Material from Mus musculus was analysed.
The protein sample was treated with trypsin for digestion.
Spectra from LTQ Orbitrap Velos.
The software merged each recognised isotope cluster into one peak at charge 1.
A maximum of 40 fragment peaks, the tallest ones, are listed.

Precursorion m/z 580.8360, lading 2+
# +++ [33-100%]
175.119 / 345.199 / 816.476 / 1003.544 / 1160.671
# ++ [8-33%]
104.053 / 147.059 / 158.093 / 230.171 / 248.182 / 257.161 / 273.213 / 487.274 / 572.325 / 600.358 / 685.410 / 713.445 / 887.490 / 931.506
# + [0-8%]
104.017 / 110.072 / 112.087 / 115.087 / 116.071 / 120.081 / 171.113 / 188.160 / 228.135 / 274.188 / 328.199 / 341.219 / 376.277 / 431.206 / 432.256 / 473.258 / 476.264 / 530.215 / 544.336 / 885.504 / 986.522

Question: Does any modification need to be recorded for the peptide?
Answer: Yes, modified as follows: a TMT 6/10/11-plex tag on the N-terminus and propionamide on C6.

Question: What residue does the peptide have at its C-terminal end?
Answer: Arginine [R].

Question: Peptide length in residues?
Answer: Number of residues: 8.

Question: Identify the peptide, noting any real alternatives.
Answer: [TMT6plex]-DAALLC[Propionamide]VR
Reliability: 0.99

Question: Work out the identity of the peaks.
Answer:
112.087 → imm R-NH3
158.093 → y1-NH3
175.119 → y1
230.171 → intact tag
257.161 → y2-NH3
274.188 → y2
345.199 → b1
431.206 → y3-NH3
487.274 → b3
572.325 → prec-NH3++
600.358 → b4
713.445 → b5
816.476 → y7
887.490 → b6
1160.671 → prec

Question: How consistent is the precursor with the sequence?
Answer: The expected m/z is 580.8366, making the error -1.0 ppm.

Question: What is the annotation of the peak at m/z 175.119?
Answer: The signal at m/z 175.119 corresponds to y1, namely the last residue (R), charge 1+.

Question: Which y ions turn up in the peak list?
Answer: y1, y2 and y7.

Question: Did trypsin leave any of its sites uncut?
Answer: There are none.